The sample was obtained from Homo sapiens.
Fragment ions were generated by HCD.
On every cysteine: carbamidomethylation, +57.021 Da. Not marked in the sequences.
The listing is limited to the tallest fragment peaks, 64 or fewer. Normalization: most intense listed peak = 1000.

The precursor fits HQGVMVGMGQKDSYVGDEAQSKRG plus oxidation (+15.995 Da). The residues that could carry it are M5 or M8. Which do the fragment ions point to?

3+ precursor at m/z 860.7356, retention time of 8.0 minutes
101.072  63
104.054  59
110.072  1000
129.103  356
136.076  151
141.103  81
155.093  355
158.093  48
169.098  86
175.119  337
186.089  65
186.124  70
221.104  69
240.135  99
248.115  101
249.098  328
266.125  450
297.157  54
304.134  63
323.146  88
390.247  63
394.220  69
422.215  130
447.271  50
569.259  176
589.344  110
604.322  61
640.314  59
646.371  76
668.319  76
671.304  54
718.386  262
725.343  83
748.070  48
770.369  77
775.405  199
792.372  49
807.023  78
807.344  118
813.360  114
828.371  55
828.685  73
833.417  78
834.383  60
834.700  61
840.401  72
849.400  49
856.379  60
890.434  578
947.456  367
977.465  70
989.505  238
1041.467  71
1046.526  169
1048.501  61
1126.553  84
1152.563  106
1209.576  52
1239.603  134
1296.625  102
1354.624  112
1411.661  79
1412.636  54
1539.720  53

When tested against b5 at 569.259, b6 at 668.319 and b7 at 725.343, the placement at M5 holds and the placement at M8 does not. The site is M5, that is, HQGVM[Oxidation]VGMGQKDSYVGDEAQSKRG.

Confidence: 0.99
Fragment matches: 110.072 immonium H, 890.434 y8, 266.125 b2, 947.456 y9, 249.098 b2-NH3, 775.405 y7, 569.259 b5, 1046.526 y10, 136.076 immonium Y, 422.215 b4, 1296.625 y12, 248.115 b2-H2O, 323.146 b3, 725.343 b7, 1411.661 y13, 770.369 y14++, 668.319 b6, 646.371 y6, 1041.467 b10, 977.465 b10-CH4SO, 394.220 a4, 186.089 int. QG, 304.134 int. GVM[Oxidation], 101.072 immonium Q, 604.322 b6-CH4SO, 856.379 b8, 104.054 immonium M, 1539.720 y14, 1209.576 y11, 447.271 y4, 849.400 b9-CH4SO, 158.093 int. QG-CO